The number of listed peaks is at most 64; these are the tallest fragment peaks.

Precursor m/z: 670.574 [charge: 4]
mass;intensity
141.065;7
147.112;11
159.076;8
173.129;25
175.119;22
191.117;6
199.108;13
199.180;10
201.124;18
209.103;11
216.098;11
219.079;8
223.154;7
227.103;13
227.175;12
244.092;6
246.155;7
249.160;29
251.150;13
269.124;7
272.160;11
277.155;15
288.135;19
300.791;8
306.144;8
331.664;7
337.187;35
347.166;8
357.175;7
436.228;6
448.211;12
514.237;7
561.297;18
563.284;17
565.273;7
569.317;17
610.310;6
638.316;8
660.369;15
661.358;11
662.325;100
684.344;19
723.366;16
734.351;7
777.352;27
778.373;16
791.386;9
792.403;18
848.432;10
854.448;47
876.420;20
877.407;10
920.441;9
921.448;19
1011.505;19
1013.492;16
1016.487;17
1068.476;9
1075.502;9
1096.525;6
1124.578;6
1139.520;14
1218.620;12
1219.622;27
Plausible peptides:
- GTFAHLSELH[Carbamidomethyl]C[Carbamidomethyl]DKLHVDPENFR	0.15
- GTFAHLSELHC[Carbamidomethyl]DK[Carbamidomethyl]LHVDPENFR	0.10
- GTFAH[Carbamidomethyl]LSELHC[Carbamidomethyl]DKLHVDPENFR	0.10
Positional isomers that this scan does not fully resolve.
Observed mass: 2678.267 Da
Peak annotations for the leading candidate:
m/z 141.065: b2-18
m/z 159.076: b2
m/z 175.119: y1
m/z 288.135: b3-18
m/z 306.144: b3
m/z 331.664: y5^2+
m/z 436.228: y3
m/z 514.237: b5
m/z 565.273: y4
m/z 662.325: y5
m/z 777.352: y6
m/z 876.420: y7
m/z 1013.492: y8

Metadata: The analysed material came from Rattus norvegicus. Sample details: strain: Sprague-Dawley; material: liver; treatment: disulfiram; dose: 100 mg/kg body weight; medium: standard diet; time: 12 weeks. The protease used was trypsin. How were the spectra acquired? On Q Exactive, using HCD.